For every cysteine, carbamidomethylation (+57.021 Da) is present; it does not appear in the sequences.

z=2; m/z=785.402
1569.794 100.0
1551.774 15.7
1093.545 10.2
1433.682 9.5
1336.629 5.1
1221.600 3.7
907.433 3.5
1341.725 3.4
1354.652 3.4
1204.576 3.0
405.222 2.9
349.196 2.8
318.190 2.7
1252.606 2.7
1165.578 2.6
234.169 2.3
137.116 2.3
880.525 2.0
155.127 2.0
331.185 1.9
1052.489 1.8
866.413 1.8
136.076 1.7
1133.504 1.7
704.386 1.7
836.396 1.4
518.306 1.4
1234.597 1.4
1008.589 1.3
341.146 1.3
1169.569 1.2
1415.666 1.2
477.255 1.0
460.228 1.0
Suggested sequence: K(+8)PDQPYEWLSYK(+8)
Match confidence: 99%
Alternative assignments: none
Mods: a heavy SILAC label on K1 and a heavy SILAC label on K12
Calculated monoisotopic mass: 1568.7846 Da
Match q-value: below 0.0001
Organism: Homo sapiens
Precursor neutral mass: 1568.789 Da
Stretches of unproven order: P5-E7
Ion assignments: imm Y (136.076); y1-H2O (137.116); y1 (155.127); b2 (234.169); y2 (318.190); b3-H2O (331.185); PDQ internal (341.146); b3 (349.196); y3 (405.222); b4-NH3 (460.228); b4 (477.255); y4 (518.306); y5 (704.386); b7 (866.413); b8 (1052.489); y8 (1093.545); b9 (1165.578); y9-NH3 (1204.576); y9 (1221.600); b10-H2O (1234.597); b10 (1252.606); y10 (1336.629); b11 (1415.666); y11 (1433.682); prec (1569.794)

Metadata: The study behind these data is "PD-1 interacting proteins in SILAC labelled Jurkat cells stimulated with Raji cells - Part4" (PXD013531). The material is from Homo sapiens. Recorded for this sample: strain: Jurkat T cells with heavy-labelled Raji B cells; material: PD-1-OST affinity-purified complexes from cell lysate; extract: Strep-Tactin affinity purification. The protease used was trypsin. The instrument in this experiment was Orbitrap Fusion Lumos. The software merged each recognised isotope cluster into one peak at charge 1.